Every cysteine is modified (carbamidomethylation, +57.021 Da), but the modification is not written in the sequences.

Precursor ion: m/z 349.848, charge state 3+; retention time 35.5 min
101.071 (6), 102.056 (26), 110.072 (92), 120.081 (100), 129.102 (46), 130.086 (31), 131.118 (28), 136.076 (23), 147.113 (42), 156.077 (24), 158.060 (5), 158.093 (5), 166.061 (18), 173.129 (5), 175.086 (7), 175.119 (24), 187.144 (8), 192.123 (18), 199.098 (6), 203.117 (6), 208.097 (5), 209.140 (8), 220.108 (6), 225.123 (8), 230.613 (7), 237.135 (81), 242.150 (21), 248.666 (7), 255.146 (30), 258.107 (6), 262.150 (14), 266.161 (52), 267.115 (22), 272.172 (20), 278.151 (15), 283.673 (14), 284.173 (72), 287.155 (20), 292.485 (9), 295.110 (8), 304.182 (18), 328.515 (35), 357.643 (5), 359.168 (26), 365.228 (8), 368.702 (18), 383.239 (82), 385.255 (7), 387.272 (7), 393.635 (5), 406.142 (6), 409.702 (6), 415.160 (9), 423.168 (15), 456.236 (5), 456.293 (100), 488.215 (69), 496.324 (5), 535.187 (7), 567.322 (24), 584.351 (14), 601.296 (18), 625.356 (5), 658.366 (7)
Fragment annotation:
- immonium Q, 101.071
- immonium E, 102.056
- immonium H, 110.072
- immonium F, 120.081
- y1-H2O, 129.102
- y1-NH3, 130.086
- y1, 147.113
- y3++, 192.123
- y4++, 248.666
- y2-H2O, 266.161
- a2, 267.115
- y2, 284.173
- b2, 295.110
- y5-H2O++, 304.182
- parent-CH4SO+++, 328.515
- b3-CH4SO, 359.168
- y3-H2O, 365.228
- y6-NH3++, 368.702
- y3, 383.239
- b3-NH3, 406.142
- b3, 423.168
- b4-CH4SO, 488.215
- y4, 496.324
- b4-NH3, 535.187
- b5-CH4SO, 601.296
- y5, 625.356
Best candidate: M(+15.99)FQEIVHK
Match confidence: very strong
PTMs: oxidation on M1
Calculated monoisotopic mass: 1046.5219 Da
Intensity explained: 58%
Bond coverage: 6 of 7
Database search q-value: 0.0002
Precursor neutral mass: 1046.522 Da

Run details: Taxonomy: Macaca mulatta. Recorded for this sample: material: cerebrospinal fluid. Digestion: trypsin. For these measurements the instrument was Q Exactive and fragmentation was done by HCD.